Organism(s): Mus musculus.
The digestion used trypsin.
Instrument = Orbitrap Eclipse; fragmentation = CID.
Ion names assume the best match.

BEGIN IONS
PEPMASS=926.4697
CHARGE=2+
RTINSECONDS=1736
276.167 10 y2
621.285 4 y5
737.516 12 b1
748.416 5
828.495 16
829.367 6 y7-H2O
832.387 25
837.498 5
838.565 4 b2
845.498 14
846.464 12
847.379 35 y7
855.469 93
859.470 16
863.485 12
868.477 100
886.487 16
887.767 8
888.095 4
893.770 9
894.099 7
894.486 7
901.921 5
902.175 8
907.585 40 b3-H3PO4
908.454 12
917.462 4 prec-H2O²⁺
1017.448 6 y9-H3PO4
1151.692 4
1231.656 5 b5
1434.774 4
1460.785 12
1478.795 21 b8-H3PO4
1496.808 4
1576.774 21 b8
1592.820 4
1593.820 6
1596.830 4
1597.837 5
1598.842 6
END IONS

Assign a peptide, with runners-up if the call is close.
(tmtpro)-K(tmtpro)TS(ph)PETEDTR
Probability correct: 99%

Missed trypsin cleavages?
It contains 1, located after K1.